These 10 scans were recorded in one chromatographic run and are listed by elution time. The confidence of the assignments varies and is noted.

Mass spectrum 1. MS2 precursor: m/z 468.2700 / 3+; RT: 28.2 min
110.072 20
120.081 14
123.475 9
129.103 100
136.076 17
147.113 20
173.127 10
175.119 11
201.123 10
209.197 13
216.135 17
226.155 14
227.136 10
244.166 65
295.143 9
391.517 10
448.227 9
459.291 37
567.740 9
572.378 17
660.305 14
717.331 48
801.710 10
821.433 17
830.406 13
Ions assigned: y1-H2O 129.103, imm. Y 136.076, y1 147.113, IS-CO internal 173.127, IS internal 201.123, SK internal 216.135, y2-H2O 226.155, y2-NH3 227.136, y2 244.166, b3 448.227, y4 459.291, y5 572.378, b5 660.305, b6 717.331, b7 830.406
Peptide call: QRYPDGIISKPK as its M+1 isotope
Confidence: 99%
Runners-up: -
Mods: none
Precursor neutral mass: 1401.788 Da (M+1 peak)

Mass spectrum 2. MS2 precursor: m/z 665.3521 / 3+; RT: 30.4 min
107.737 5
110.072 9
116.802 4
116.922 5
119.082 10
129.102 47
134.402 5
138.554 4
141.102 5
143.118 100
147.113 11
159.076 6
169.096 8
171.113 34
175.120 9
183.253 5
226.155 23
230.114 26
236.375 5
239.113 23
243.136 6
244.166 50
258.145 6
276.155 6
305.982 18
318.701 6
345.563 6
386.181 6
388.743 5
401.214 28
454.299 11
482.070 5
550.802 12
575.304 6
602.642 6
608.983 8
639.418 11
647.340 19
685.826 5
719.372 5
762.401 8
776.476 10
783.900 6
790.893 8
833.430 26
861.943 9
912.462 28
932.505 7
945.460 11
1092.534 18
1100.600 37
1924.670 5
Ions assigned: imm. H 110.072, y1-H2O 129.102, a2 143.118, y1 147.113, TG internal 159.076, b2 171.113, y2-H2O 226.155, y2 244.166, KE internal 258.145, y7^2 388.743, y4 454.299, y6 639.418, y12^2 719.372, y7 776.476, y13^2 783.900, y14^2 833.430, y15^2 861.943, y16^2 912.462
Peptide call: GITGVEDKESW(ox)HGKPLPK
Confidence: 65%
Runners-up: something else [35%]
Precursor neutral mass: 1993.034 Da

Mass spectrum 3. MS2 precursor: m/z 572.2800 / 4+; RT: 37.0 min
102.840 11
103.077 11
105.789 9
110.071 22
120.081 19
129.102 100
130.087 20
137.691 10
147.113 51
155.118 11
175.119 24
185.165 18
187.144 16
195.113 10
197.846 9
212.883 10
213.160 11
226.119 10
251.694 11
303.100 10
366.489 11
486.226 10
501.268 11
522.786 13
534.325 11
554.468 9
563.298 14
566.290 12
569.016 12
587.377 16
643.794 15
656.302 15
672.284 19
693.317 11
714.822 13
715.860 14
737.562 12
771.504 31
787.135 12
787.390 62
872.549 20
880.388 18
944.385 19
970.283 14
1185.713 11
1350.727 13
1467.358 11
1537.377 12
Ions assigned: y1 175.119, b3-NH3 226.119, b5 486.226, y10^2 643.794, b7-H2O 656.302, y11^2 693.317, b8 787.390, y7 944.385
Peptide call: KGGDQTSLLVVDKETDNM(ox)YR as its M+1 isotope
Confidence: 90%
Runners-up: -
Mods: oxidation on M18
Precursor neutral mass: 2285.091 Da (M+1 peak)

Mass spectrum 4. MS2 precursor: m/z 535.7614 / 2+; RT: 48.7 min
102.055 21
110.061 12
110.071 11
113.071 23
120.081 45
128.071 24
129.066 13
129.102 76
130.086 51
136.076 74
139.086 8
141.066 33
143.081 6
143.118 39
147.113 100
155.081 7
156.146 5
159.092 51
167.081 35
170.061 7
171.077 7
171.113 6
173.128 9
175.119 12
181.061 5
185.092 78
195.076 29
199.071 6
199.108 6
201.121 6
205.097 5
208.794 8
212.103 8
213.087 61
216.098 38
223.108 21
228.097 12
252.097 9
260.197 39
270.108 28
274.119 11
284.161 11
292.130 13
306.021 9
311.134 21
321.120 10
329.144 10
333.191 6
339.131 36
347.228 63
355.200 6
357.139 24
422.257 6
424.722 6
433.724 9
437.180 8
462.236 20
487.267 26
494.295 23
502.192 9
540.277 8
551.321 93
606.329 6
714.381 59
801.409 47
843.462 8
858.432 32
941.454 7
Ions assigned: imm. E 102.055, imm. F 120.081, a1 128.071, y1-H2O 129.102, y1-NH3 130.086, imm. Y 136.076, y1 147.113, SL-CO internal 173.128, a2 185.092, b2-H2O 195.076, SL internal 201.121, GF internal 205.097, b2 213.087, b3-H2O 252.097, y2 260.197, b3 270.108, GFS-H2O internal 274.119, GFS internal 292.130, a4 329.144, b4-H2O 339.131, y3 347.228, b4 357.139, y4 494.295, b5-H2O 502.192, y5 551.321, y6 714.381, y7 801.409, y8 858.432
Peptide call: (+26)-EGGSYGFSLK
Confidence: 90%
Runners-up: -
Mods: an acetaldehyde adduct on the N-terminus
Mass error: +0.2 ppm
Precursor neutral mass: 1069.508 Da

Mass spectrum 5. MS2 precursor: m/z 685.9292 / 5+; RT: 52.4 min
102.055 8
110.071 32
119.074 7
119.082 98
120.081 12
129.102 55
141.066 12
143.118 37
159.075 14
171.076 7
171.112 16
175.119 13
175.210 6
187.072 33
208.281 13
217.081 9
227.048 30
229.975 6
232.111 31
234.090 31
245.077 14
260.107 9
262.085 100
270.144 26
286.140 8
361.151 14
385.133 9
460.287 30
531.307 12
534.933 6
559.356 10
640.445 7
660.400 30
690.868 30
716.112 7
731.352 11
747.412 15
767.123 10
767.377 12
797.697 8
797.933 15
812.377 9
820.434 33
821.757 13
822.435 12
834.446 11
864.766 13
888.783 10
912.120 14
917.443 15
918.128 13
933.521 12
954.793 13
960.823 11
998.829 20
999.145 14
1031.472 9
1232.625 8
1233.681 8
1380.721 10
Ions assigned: imm. E 102.055, imm. H 110.071, imm. F 120.081, SA-H2O internal 141.066, VA-CO internal 143.118, SA internal 159.075, VA internal 171.112, y1 175.119, AD internal 187.072, ES internal 217.081, C(cam)V-CO internal 232.111, a2 234.090, DE internal 245.077, C(cam)V internal 260.107, b2 262.085, VAD internal 286.140, b3 361.151, y4 460.287, y9^2 531.307, y5 559.356, y6 660.400, y12^2 690.868, y13^2 747.412, y14^2 797.933, y7 820.434, y21^3 821.757, y22^3 864.766, y24^3 917.443, y8 933.521, y26^3 998.829, y11 1233.681, y12 1380.721
Peptide call: TC(cam)VADESAENC(pam)DKSLHTLFGDKLC(cam)TVATLR
Confidence: 60%
Runners-up: something else [40%]
Precursor neutral mass: 3424.610 Da

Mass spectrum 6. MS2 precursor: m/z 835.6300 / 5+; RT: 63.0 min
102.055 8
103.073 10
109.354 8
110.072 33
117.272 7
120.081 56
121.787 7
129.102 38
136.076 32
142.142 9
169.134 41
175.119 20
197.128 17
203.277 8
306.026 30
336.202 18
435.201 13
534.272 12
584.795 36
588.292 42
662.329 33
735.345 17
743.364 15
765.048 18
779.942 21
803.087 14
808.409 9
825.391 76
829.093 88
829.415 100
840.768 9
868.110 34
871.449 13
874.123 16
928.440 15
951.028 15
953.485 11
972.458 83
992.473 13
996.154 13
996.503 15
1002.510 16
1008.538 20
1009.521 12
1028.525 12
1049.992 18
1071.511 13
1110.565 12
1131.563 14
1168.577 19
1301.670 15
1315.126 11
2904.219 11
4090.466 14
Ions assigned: imm. E 102.055, imm. H 110.072, imm. F 120.081, imm. Y 136.076, PV-CO internal 169.134, y1 175.119, PV internal 197.128, b3 336.202, y3 435.201, y4 534.272, y9^2 584.795, b5 588.292, y5 662.329, b20^3 765.048, y6 825.391, b15^2 871.449, b23^3 874.123, y7 972.458, y9 1168.577, b23-H2O^2 1301.670
Peptide call: VVHHDPPLLFDLSRDPSETHILTPASEPVFYQVMER as its M+2 isotope
Confidence: 90%
Runners-up: -
Mods: none
Precursor neutral mass: 4173.114 Da (M+2 peak)

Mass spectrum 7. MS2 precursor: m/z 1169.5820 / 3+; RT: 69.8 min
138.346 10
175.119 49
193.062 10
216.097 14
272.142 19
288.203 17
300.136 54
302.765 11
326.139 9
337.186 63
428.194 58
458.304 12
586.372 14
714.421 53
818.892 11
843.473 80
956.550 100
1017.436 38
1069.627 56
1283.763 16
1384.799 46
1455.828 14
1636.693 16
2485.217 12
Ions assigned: y1 175.119, NT internal 216.097, a2 272.142, y2 288.203, b2 300.136, b3 428.194, y4 458.304, y5 586.372, y6 714.421, y7 843.473, y8 956.550, b18-H2O^2 1017.436, y9 1069.627, y11 1283.763, y12 1384.799, y13 1455.828, b14 1636.693
Peptide call: (+26)-LC(cam)QPEGIHIC(cam)DGTEAENTATLTLLEQQGLIR
Confidence: 40%
Runners-up: something else [60%]
Precursor neutral mass: 3505.724 Da

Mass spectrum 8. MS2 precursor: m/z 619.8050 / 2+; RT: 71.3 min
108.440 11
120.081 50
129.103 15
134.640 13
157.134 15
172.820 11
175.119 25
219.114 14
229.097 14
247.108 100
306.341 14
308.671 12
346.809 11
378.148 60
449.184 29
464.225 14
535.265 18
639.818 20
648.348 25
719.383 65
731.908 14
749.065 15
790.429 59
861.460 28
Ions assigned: imm. F 120.081, y1 175.119, a2 219.114, b2-H2O 229.097, b2 247.108, b3 378.148, b4 449.184, y4 464.225, y5 535.265, y6 648.348, y7 719.383, y8 790.429, y9 861.460
Peptide call: (ac)-FGMAAALAGTMR
Confidence: 90%
Runners-up: -
Mods: acetylation on the N-terminus
Mass error: +0.6 ppm
Precursor neutral mass: 1237.595 Da

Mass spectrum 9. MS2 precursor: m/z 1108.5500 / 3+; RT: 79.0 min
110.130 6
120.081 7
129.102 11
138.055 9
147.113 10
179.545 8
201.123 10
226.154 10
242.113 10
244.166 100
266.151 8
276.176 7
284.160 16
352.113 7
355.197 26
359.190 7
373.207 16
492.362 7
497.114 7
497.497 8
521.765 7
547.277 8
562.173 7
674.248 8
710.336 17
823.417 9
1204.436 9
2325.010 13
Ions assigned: imm. F 120.081, y1-H2O 129.102, y1 147.113, b2 201.123, y2-H2O 226.154, y2 244.166, b3-H2O 284.160, b4-H2O 355.197, y3 359.190, b4 373.207, y5 547.277, y6 710.336, y7 823.417
Peptide call: ISTAIDDMEAYTKLTDN(deam)IFLEILYSTDPK as its M+2 isotope
Confidence: 60%
Runners-up: ISTAIDDMEAYTKLTDNIFLEILYSTDPK as its M+3 isotope [30%]
Either deamidation, or the instrument picked a heavier isotope.
Precursor neutral mass: 3322.628 Da (M+2 peak)

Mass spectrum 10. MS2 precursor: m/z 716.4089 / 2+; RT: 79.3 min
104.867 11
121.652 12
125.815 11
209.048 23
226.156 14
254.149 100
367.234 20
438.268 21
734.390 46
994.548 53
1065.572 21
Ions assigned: a2 226.156, b2 254.149, b3 367.234, b4 438.268, y6 734.390, y8 994.548, y9 1065.572
Peptide call: (+26)-LNLAFIANLFNR
Confidence: 40%
Runners-up: something else [60%]
Precursor neutral mass: 1430.803 Da

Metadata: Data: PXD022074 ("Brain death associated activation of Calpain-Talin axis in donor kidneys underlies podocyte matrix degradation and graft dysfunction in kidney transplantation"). The sample under study is from Homo sapiens. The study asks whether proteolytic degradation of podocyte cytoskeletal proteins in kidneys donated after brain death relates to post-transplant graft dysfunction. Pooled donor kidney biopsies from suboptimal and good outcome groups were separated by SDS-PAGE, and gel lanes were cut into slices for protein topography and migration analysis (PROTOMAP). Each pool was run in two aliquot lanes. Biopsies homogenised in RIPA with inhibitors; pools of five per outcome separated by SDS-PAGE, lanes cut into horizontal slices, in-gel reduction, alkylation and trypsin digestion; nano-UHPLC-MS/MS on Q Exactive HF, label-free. The sample was digested using trypsin. Note that the instrument was Q Exactive HF.